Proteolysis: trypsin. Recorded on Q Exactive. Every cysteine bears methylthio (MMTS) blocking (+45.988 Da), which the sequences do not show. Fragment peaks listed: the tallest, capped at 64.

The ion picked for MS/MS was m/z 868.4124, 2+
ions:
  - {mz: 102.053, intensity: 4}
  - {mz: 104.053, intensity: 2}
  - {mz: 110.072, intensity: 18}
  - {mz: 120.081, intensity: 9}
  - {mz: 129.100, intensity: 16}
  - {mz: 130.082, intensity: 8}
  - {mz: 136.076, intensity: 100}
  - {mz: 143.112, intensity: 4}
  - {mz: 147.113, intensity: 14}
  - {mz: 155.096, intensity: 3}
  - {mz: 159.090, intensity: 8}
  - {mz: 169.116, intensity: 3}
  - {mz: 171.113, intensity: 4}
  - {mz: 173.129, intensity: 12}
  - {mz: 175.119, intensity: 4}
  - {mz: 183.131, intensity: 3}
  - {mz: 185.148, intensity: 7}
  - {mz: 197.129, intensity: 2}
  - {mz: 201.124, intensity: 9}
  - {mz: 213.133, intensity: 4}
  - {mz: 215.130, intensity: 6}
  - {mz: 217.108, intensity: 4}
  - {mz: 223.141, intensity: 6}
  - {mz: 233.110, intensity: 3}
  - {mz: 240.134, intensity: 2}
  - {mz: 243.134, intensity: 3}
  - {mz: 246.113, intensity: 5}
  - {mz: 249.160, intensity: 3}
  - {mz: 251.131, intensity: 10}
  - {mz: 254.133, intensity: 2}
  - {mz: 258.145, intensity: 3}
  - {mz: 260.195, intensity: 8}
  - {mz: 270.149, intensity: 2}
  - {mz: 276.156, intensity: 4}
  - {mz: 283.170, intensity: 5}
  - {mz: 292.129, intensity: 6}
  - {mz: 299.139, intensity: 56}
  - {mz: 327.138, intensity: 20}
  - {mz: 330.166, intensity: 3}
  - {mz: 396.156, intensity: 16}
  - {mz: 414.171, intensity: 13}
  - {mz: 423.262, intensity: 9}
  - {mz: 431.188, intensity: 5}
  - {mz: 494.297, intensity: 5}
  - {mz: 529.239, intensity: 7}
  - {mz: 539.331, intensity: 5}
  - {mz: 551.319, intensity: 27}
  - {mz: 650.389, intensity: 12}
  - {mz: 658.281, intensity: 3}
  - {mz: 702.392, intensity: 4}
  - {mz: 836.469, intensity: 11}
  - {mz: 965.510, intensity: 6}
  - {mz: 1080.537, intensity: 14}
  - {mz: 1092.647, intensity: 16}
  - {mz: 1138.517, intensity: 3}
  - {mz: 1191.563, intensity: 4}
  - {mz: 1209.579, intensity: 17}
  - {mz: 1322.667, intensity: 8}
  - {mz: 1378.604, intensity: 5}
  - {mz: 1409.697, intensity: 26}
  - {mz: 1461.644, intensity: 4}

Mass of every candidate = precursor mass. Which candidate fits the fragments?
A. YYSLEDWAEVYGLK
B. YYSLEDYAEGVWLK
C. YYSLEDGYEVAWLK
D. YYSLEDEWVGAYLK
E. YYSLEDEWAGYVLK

YYSLEDEWVGAYLK (D).

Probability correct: 0.99
Matched peaks:
* 147.113 = y1 +K
* 260.195 = y2 +L
* 423.262 = y3 +Y
* 494.297 = y4 +A
* 551.319 = y5 +G
* 650.389 = y6 +V
* 836.469 = y7 +W
* 965.510 = y8 +E
* 1080.537 = y9 +D
* 1209.579 = y10 +E
* 1322.667 = y11 +L
* 1409.697 = y12 +S
* 327.138 = b2 +YY
* 414.171 = b3 +S
* 1191.563 = y10-H2O
* 396.156 = b3-H2O
* 299.139 = a2
* 173.129 = int SL-CO
* 201.124 = int SL
* 243.134 = int LE
* 292.129 = int GAY
* 330.166 = int SLE
* 136.076 = Imm-Y
* 159.090 = Imm-W